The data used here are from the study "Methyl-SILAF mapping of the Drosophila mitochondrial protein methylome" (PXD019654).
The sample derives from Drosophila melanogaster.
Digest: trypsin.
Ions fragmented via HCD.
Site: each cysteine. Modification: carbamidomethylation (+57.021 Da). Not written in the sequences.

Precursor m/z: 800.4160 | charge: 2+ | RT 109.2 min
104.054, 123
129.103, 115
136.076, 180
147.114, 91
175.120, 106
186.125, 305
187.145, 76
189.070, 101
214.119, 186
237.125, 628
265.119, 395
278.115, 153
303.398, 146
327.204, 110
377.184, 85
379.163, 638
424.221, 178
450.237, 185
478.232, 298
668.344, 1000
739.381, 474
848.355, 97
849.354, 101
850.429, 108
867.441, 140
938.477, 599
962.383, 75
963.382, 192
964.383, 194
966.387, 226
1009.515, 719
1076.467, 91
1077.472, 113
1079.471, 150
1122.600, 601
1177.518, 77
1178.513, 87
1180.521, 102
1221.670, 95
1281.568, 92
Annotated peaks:
  147.11 y1
  424.22 y4
  668.34 y6
  739.38 y7
  867.44 y8
  938.48 y9
  1009.52 y10
  1122.60 y11
  1221.67 y12
  265.12 b2
  379.16 b3
  478.23 b4
  129.10 y1-H2O
  237.13 a2
  450.24 a4
  186.13 internal NV-CO
  214.12 internal NV
  278.12 internal YN
  327.20 internal NVL
  377.18 internal YNV
  136.08 Y immonium
Proposed peptide: TYNVLAAQAPFGGYK
Probability correct: 99%
Mods: none; Molecular formula: C75H110N18O21; Calculated mass: 1598.8093 Da; Bonds covered: 10 of 14; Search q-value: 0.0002; Residues the ladder does not order: T1-Y2, P10-F11, G12-Y14